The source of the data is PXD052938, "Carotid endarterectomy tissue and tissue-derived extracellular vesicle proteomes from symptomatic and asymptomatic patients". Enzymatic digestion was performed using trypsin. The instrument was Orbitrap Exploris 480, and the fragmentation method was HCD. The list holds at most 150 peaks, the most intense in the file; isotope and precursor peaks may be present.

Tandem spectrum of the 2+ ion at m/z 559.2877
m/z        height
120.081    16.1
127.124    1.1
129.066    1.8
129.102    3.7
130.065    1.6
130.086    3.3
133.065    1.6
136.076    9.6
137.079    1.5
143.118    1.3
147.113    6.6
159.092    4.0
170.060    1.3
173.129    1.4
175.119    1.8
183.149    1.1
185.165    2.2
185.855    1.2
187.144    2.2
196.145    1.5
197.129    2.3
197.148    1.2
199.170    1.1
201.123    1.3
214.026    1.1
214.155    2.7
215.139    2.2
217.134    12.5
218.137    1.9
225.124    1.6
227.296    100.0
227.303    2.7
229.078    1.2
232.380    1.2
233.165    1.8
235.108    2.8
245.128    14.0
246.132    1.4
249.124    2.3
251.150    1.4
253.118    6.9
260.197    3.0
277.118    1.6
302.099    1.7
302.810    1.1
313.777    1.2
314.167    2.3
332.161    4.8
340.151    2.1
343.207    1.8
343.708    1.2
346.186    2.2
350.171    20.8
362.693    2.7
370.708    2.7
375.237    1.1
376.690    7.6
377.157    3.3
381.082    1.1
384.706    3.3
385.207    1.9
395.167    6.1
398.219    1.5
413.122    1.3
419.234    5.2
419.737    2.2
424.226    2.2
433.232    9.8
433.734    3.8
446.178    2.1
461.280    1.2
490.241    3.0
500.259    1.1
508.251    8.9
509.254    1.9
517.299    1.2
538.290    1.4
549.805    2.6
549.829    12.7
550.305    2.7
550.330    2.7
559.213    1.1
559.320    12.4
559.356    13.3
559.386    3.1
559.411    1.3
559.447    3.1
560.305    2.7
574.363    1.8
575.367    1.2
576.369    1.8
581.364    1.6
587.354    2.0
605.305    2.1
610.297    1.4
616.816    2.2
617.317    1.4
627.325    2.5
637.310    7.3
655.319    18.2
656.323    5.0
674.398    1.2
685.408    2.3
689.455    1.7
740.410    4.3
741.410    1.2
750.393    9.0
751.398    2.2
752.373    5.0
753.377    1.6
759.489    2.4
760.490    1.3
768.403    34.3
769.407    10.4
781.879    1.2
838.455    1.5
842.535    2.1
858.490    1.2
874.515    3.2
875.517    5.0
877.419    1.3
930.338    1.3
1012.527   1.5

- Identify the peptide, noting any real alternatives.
  EQHLFLPFS
Conf.: 99%

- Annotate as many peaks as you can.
  Imm-F = 120.081; y2-H2O = 235.108; y2 = 253.118; y3-H2O = 332.161; y3 = 350.171; b3-H2O = 377.157; b6++ = 384.706; b6++ isotope = 385.207; b3 = 395.167; HLF internal = 398.219; b7-H2O++ = 424.226; b7++ = 433.232; b7++ isotope = 433.734; b4-H2O = 490.241; b4 = 508.251; b4 isotope = 509.254; a5 = 627.325; b5-H2O = 637.310; b5 = 655.319; b5 isotope = 656.323; a6 = 740.410; a6 isotope = 741.410; b6-H2O = 750.393; b6-H2O isotope = 751.398; b6 = 768.403; b6 isotope = 769.407; b8 = 1012.527